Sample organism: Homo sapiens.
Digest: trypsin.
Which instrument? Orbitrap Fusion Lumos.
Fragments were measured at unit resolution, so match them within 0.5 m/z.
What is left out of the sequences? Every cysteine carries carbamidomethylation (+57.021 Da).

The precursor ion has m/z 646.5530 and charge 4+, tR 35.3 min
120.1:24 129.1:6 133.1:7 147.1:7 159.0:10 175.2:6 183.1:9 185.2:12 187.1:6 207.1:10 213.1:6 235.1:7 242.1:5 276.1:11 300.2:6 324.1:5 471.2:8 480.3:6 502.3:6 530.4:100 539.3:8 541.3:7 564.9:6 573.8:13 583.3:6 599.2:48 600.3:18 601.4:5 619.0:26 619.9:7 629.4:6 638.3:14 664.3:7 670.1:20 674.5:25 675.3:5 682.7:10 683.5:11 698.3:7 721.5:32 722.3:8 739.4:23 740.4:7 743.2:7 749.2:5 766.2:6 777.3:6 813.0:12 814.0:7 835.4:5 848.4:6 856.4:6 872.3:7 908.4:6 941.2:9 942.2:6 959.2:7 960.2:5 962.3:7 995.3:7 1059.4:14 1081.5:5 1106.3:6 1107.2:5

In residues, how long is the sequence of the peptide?
Peptide length = 22 residues.

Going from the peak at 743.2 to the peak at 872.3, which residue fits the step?
The distance between the peaks is 129.1, which fits the residue mass of glutamate (E), 129.0.

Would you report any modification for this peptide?
No modifications to list.

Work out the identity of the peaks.
immonium F (120.1), immonium W (159.0), y1+ (175.2), y2+ (276.1), y5++ (300.2), b2+ (324.1), b8++ (480.3), y4+ (502.3), b5+ (583.3), y5+ (599.2), y5+ 13C (600.3), y11++ (619.0), b11++ (674.5), y12++ (682.7), y6+ (698.3), y13++ (739.4), b6+ (743.2), y14++ (813.0), y7+ (835.4), y15++ (856.4), b7+ (872.3), b8-H2O+ (941.2), b8-H2O+ 13C (942.2), y8+ (995.3)

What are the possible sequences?
WHSTACESFLQGAICHVPPETR
Probability correct: 99%

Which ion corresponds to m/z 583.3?
For m/z 583.3, the assignment is b5+: the first 5 residues (WHSTA), charge 1+.

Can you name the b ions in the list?
b2, b5, b6, b7, b8 and b11.

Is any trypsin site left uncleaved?
No, none.

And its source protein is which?
Secretory phospholipase A2 receptor (PLA2R1, Q13018), residues 1218 to 1239.